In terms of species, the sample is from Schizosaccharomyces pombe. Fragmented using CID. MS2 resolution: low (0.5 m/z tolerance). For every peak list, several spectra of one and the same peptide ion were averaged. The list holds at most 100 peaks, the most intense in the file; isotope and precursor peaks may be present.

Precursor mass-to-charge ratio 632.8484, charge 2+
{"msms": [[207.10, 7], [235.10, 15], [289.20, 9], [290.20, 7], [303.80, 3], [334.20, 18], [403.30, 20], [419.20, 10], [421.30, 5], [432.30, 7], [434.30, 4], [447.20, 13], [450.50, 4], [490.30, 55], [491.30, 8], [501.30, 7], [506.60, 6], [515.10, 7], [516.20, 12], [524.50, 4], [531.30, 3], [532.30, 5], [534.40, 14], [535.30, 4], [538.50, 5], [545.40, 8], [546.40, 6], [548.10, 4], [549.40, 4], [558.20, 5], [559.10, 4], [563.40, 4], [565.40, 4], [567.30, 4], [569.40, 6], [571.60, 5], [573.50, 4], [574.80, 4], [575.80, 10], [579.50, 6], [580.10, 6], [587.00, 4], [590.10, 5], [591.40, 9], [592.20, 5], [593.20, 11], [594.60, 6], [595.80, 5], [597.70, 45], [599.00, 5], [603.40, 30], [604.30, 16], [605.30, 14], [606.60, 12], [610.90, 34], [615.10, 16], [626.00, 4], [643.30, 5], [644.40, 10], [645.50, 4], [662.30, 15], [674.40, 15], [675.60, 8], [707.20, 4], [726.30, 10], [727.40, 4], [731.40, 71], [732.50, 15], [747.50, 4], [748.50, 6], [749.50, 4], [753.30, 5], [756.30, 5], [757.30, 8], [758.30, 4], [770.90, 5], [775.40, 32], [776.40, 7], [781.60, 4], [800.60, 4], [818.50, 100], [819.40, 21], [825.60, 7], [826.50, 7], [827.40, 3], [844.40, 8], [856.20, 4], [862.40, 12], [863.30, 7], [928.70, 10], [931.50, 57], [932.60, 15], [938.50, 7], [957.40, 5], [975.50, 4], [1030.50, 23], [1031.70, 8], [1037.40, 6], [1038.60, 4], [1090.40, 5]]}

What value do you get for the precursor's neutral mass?
Evaluating 2 × (m/z − 1.00728) gives 1263.682 Da.

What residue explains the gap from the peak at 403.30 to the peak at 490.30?
Subtraction gives 87.00, which matches the residue mass of serine (S) (87.03).

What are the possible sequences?
YAVISGAISLDR
Conf.: very high, 99%
Other possibilities: none in contention

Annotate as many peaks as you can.
y3 = 403.30, y4 = 490.30, y5 = 603.40, y6 = 674.40, y7 = 731.40, y8 = 818.50, y9 = 931.50, y10 = 1030.50, b2 = 235.10, b3 = 334.20, b4 = 447.20, b5 = 534.40, b6 = 591.40, b7 = 662.30, b8 = 775.40, b9 = 862.40, b10 = 975.50, b5-H2O = 516.20, b7-H2O = 644.40, b9-H2O = 844.40, a2 = 207.10, a4 = 419.20, y4 iso1 = 491.30, b5 iso1 = 535.30, b7-H2O iso1 = 645.50, y6 iso1 = 675.60, y7 iso1 = 732.50, b8 iso1 = 776.40, y8 iso1 = 819.40, b9 iso1 = 863.30, y9 iso1 = 932.60, y10 iso1 = 1031.70

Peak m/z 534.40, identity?
mz=534.40; ion=b5; description=the first 5 residues (YAVIS), charge 1+

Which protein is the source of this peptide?
26S proteasome regulatory subunit rpn7 (rpn7, Q10335), residues 221 to 232.